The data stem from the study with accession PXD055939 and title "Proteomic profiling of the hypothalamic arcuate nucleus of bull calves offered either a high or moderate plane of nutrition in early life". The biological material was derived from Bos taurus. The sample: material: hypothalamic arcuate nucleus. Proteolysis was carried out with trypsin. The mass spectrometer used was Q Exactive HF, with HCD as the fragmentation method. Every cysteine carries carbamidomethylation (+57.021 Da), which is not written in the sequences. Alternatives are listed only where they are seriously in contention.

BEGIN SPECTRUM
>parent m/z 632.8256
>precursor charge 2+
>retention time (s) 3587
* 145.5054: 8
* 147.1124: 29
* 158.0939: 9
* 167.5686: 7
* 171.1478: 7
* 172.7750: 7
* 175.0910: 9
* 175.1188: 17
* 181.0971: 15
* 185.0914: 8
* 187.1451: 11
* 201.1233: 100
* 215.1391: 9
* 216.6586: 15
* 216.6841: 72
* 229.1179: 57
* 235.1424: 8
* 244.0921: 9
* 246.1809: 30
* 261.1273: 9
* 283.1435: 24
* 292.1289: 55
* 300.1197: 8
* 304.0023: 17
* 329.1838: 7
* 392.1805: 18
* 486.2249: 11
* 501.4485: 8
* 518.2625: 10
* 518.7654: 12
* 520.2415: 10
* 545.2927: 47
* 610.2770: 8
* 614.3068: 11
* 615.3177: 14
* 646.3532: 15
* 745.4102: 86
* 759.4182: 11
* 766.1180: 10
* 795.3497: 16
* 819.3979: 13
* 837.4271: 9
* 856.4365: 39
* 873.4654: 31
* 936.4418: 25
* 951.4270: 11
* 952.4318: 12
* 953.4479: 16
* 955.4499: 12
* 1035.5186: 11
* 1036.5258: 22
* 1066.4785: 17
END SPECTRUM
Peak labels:
y1 +K: 147.1124
y2 +V: 246.1809
y5 +PSD: 545.2927
y7 +LS: 745.4102
y8 +Q: 873.4654
y9 +Y: 1036.5258
y9++: 518.7654
b2 +DL: 229.1179
b3 +Y: 392.1805
b4 +Q: 520.2415
y6-H2O: 614.3068
y8-NH3: 856.4365
b5-H2O: 615.3177
a2: 201.1233
int(SP): 185.0914
int(YQ): 292.1289
int(PSD): 300.1197
int(QLS): 329.1838
Suggested sequence: DLYQLSPSDVK 99%
Mods: none
Molecular formula: C56H89N13O20
Stretches of unproven order: D1-L2, L5-S6, P7-D9